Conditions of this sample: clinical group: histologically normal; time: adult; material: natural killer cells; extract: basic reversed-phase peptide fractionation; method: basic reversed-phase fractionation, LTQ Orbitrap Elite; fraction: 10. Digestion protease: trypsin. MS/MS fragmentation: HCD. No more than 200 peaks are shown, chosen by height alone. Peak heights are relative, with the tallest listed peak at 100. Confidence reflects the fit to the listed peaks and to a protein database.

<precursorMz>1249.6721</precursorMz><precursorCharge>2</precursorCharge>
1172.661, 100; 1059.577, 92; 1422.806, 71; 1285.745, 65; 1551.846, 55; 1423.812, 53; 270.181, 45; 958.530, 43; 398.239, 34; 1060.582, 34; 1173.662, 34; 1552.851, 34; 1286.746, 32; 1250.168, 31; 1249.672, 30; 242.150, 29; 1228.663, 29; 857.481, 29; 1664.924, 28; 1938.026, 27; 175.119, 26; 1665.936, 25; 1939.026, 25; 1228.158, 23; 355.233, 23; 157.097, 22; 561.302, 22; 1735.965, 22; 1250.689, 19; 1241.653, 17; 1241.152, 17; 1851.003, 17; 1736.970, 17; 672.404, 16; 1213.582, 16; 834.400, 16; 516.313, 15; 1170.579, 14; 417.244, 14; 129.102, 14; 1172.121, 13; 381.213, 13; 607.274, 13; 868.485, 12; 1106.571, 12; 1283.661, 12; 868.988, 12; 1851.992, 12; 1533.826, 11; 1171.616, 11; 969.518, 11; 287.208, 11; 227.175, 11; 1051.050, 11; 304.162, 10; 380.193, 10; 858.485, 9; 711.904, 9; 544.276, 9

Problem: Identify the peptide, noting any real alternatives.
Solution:
#1 (+43.01)-LLQYSDALEHLLTTGQGVVLER	high

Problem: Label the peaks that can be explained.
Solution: 129.102 (a1), 157.097 (b1), 175.119 (y1), 227.175 (int. LL), 242.150 (int. LQ), 270.181 (b2), 304.162 (y2), 380.193 (int. LEH), 381.213 (b3-NH3), 398.239 (b3), 417.244 (y3), 516.313 (y4), 544.276 (b4-NH3), 561.302 (b4), 672.404 (y6), 711.904 (y13²⁺), 834.400 (b7), 857.481 (y8), 858.485 (y8+i), 868.485 (y16²⁺), 868.988 (y16²⁺+i), 958.530 (y9), 969.518 (y18²⁺), 1051.050 (y19²⁺), 1059.577 (y10), 1060.582 (y10+i), 1106.571 (y20-NH3²⁺), 1171.616 (y21²⁺), 1172.121 (y21²⁺+i), 1172.661 (y11), 1173.662 (y11+i), 1213.582 (b10), 1241.152 (precursor-NH3²⁺), 1241.653 (precursor-NH3²⁺+i), 1249.672 (precursor²⁺), 1250.168 (precursor²⁺+i), 1285.745 (y12), 1286.746 (y12+i), 1422.806 (y13), 1423.812 (y13+i), 1533.826 (y14-H2O), 1551.846 (y14), 1552.851 (y14+i), 1664.924 (y15), 1665.936 (y15+i), 1735.965 (y16), 1736.970 (y16+i), 1851.003 (y17), 1851.992 (y17+i), 1938.026 (y18), 1939.026 (y18+i)

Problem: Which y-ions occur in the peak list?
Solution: y1, y2, y3, y4, y6, y8, y9, y10, y11, y12, y13, y14, y15, y16, y17, y18, y19 and y21.

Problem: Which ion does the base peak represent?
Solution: The identity of the m/z 1172.661 peak is y11: the last 11 residues (LTTGQGVVLER), charge 1+.

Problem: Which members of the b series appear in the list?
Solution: b1, b2, b3, b4, b7 and b10.